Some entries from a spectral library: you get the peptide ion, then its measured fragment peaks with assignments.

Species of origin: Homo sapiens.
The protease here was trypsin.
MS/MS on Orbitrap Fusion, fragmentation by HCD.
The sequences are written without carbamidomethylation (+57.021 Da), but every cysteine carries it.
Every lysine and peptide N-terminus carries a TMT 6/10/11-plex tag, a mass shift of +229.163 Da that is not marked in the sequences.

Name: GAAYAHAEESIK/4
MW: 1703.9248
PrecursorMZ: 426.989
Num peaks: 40
134.857 2
136.076 6 imm(Y)
173.129 2
175.119 8
201.088 3 int. AE
208.174 2
209.104 7 int. AH
226.262 10
230.170 20 tag ion
248.181 5
280.142 2 int. AHA
287.193 2 b1
331.252 3
358.227 5 b2
375.274 3
376.275 100 y1
386.719 6
394.740 8
395.252 3
400.716 38 b6++
420.609 5
429.268 12 b3
436.235 22 b7++
451.808 4
466.770 3
486.758 3
489.363 10 y2
500.754 20 b8++
553.355 3
560.352 7
560.856 10
562.354 7
565.277 7 b9++
592.328 17 b4
599.786 5 b10-H2O++
624.373 2
635.372 4 a5
663.365 52 b5
800.411 4
1708.282 2
Posterior probability: 99%

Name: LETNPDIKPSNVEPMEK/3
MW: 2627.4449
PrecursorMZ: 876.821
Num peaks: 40
175.119 16
176.159 6
188.159 6
226.271 10
230.170 100 tag ion
315.258 13 a1
343.253 19 b1
374.165 5
376.274 25 y1
386.258 9
444.297 6 a2
459.258 13
472.295 23 b2
505.319 9 y2
573.344 12 b3
659.393 7 a4
671.411 13
683.425 5 int. PDIK
685.407 31 b8++
687.388 26 b4
733.409 68 y4
808.958 6 y10++
834.476 12 b11++
844.443 6 y5-H2O
862.455 16 y5
865.495 13 y11++
871.164 5
871.480 7
884.514 6
899.466 46 b6
948.525 11 b13++
961.519 6 y6
971.532 11 y13++
1012.550 12 b7
1029.566 6
1212.676 6
1213.668 7
1236.168 11
1259.647 41 y9
1369.810 5 b8
Posterior probability: 99%

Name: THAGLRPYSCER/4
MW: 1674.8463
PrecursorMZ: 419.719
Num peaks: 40
136.075 14 imm(Y)
143.118 11
158.092 16 y1-NH3
175.118 48 y1
176.159 12
198.631 19
220.644 100
230.170 78 tag ion
234.641 25 b2++
248.181 41
269.154 11
278.157 14
280.220 12
294.218 11
300.839 18
304.689 17
310.173 11
310.505 13
331.218 22 b1
343.524 22
352.857 17
376.275 38
377.776 12
378.281 23
394.901 13
405.736 10
454.262 12
464.752 30
468.269 12
473.335 29
506.778 10
514.782 18
520.268 10
528.781 31
530.777 16
551.225 15 y4
569.278 32 y9++
571.324 10
604.795 32 y10++
811.340 34 y6
Posterior probability: 99%